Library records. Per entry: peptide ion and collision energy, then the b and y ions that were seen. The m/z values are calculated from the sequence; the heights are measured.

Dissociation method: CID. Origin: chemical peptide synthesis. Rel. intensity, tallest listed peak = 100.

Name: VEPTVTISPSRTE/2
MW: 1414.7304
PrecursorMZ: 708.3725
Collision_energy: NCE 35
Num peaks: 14
229.118 1 b2
526.287 5 b5
589.294 15 y5
594.317 100 y11^2
627.335 3 b6
634.846 1 b12^2
676.326 29 y6
740.419 8 b7
789.410 7 y7
827.451 5 b8
890.458 19 y8
989.526 3 y9
1167.637 2 b11
1187.627 9 y11

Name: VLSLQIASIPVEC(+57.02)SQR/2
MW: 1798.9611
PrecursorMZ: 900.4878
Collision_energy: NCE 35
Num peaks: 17
541.334 3 b5
550.240 3 y4
654.419 5 b6
679.283 6 y5
725.456 5 b7
750.896 1 y13^2
778.351 1 y6
794.412 12 y14^2
812.488 5 b8
875.404 100 y7
925.572 12 b9
988.488 9 y8
1075.520 15 y9
1121.693 1 b11
1146.557 17 y10
1259.641 7 y11
1387.700 3 y12

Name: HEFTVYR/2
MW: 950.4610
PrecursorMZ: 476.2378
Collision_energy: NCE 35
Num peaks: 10
175.119 4 y1
267.109 41 b2
338.182 5 y2
414.177 5 b3
437.251 5 y3
538.298 16 y4
614.293 3 b5
685.367 100 y5
777.357 3 b6
814.409 43 y6

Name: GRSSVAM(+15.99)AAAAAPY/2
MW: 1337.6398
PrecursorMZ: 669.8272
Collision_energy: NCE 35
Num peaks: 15
350.171 46 y3
421.208 13 y4
459.727 2 b10^2
487.262 2 b5
492.245 2 y5
495.245 5 b11^2
558.299 2 b6
563.282 1 y6
634.320 3 y7
705.335 3 b7
776.372 3 b8
847.409 10 b9
852.392 2 y9
918.446 21 b10
989.483 100 b11

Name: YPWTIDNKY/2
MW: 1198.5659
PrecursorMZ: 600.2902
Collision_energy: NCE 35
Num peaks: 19
182.081 9 y1
261.123 16 b2
270.127 1 y4^2
310.176 6 y2
424.219 53 y3
447.203 21 b3
470.232 22 y7^2
509.753 27 b8^2
518.759 100 y8^2
539.246 23 y4
548.250 13 b4
652.330 26 y5
661.334 24 b5
753.378 41 y6
776.361 72 b6
890.404 11 b7
939.457 50 y7
1018.499 24 b8
1036.510 10 y8

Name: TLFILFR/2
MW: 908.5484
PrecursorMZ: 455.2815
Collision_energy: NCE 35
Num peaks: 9
215.139 28 b2
322.187 7 y2
348.216 7 y5^2
362.207 10 b3
435.271 12 y3
475.292 5 b4
548.355 16 y4
588.376 5 b5
695.424 100 y5

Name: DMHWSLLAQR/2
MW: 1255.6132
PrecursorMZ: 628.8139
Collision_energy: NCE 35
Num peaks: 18
303.178 3 y2
374.215 14 y3
384.134 32 b3
385.668 4 b6^2
442.210 11 b7^2
487.299 16 y4
505.780 100 y8^2
570.213 17 b4
571.300 42 y9^2
600.383 15 y5
657.245 6 b5
687.415 64 y6
770.329 6 b6
873.494 83 y7
883.413 11 b7
954.450 5 b8
1010.553 5 y8
1082.509 3 b9